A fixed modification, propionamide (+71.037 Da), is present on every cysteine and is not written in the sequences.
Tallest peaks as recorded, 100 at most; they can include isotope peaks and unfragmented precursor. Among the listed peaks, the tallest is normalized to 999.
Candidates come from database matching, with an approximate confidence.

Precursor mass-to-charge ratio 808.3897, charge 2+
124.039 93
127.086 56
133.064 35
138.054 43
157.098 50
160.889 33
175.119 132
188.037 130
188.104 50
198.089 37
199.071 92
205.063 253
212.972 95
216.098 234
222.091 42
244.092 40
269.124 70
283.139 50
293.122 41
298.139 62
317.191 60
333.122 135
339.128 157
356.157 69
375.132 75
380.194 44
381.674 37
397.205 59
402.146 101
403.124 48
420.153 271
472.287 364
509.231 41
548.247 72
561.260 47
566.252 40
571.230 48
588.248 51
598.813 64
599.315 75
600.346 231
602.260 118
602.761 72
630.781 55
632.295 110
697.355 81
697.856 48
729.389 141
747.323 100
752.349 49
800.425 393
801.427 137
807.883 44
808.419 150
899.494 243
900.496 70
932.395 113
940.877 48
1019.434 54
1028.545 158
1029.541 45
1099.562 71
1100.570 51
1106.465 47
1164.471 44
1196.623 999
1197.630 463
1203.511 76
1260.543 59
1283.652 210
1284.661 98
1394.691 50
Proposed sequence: GM[Oxidation]QSPAEVAEQPTVR [99%]
Modifications: oxidation on M2; Elemental formula: C66H110N20O25S; Backbone bonds with an ion: 11 of 14; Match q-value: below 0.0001; Source protein: Epiplakin 1 (EPPK1, A0A3Q1LMV9); Residues: 1224-1238; Species: Bos taurus; Measured neutral mass: 1614.765 Da; Order taken from the database: G1-M2, P12-V14
Interpreted peaks: 175.119 -> y1 | 188.104 -> int QS-CO | 205.063 -> b2 | 216.098 -> int QS | 269.124 -> b3-CH4SO | 298.139 -> int PAE | 333.122 -> b3 | 356.157 -> b4-CH4SO | 397.205 -> int PAEV | 402.146 -> b4-H2O | 403.124 -> b4-NH3 | 420.153 -> b4 | 472.287 -> y4 | 588.248 -> b6 | 598.813 -> y11++ | 599.315 -> y11++ isotope | 600.346 -> y5 | 697.355 -> y13-H2O++ | 697.856 -> y13-H2O++ isotope | 729.389 -> y6 | 800.425 -> y7 | 801.427 -> y7 isotope | 899.494 -> y8 | 900.496 -> y8 isotope | 1028.545 -> y9 | 1029.541 -> y9 isotope | 1099.562 -> y10 | 1100.570 -> y10 isotope | 1196.623 -> y11 | 1197.630 -> y11 isotope | 1283.652 -> y12 | 1284.661 -> y12 isotope | 1394.691 -> y13-NH3
Another precursor seems to contribute: EPGPQGPGEGADAGPSSGQDAEDAAR, charge 3, m/z 808.35; its peaks: 317.191 -> y3 | 509.231 -> b5 | 561.260 -> y5 | 566.252 -> b6 | 632.295 -> y6 | 747.323 -> y7 | 1019.434 -> y10 | 1106.465 -> y11 | 1260.543 -> y13

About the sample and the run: The sample under study is from Bos taurus. The sample: strain: German Holstein; material: kidney cortex and medulla; medium: total mixed ration, 15% crude protein. Digested with trypsin. Tandem mass spectra were obtained on Q Exactive HF.